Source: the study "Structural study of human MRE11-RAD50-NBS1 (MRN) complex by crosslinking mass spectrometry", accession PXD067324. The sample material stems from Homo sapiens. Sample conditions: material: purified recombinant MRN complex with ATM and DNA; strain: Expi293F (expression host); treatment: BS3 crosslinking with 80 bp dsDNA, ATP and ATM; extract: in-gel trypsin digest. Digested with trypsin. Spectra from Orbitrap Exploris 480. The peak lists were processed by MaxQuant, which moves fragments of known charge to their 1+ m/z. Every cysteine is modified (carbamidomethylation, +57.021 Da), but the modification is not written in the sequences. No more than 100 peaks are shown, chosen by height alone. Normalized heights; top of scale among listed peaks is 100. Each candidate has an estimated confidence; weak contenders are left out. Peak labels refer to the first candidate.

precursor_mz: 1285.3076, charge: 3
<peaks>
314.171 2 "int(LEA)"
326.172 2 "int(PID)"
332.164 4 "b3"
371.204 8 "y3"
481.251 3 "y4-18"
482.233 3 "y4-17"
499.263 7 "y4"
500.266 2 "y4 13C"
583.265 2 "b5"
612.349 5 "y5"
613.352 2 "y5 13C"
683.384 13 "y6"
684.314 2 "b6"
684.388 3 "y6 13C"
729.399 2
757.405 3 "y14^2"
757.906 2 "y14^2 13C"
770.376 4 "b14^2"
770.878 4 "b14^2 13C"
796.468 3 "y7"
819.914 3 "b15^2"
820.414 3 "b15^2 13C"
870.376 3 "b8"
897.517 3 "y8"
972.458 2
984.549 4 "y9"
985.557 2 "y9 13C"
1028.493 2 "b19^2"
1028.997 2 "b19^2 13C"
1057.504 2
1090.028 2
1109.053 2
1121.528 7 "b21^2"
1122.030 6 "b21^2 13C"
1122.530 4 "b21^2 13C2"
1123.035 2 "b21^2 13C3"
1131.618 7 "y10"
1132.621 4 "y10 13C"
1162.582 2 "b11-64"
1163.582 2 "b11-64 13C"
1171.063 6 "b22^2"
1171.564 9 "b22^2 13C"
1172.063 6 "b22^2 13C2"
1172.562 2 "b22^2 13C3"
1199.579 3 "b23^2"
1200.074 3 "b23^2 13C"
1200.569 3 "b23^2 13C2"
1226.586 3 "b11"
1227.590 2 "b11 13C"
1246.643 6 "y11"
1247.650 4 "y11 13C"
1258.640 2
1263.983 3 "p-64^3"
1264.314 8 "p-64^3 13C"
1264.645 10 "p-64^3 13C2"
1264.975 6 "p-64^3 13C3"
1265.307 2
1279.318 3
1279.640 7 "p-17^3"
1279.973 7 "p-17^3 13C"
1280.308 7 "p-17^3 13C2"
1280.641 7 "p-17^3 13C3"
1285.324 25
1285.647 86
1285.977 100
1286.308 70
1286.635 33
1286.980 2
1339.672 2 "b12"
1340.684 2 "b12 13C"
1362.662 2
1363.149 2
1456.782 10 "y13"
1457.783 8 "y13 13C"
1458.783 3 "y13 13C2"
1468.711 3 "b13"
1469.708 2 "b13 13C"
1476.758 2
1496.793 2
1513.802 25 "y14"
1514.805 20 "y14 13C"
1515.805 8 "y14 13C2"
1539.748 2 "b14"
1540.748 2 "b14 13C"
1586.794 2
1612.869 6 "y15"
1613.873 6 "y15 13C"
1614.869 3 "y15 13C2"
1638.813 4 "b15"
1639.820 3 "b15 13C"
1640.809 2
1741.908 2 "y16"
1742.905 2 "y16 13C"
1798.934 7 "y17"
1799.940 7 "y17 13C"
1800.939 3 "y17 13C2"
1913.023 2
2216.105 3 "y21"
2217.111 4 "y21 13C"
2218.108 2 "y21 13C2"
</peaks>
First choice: M[Oxidation]AINHTGEKEVLEAVGSCLGEVGPIDFSTIAIQHSK
Confidence: high
Runners-up: nothing close
Mods: oxidation on M1
Elemental formula: C166H269N45O56S2
Theoretical neutral mass: 3852.9026 Da
Cleavages seen: 23 of 35
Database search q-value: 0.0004
Species: Homo sapiens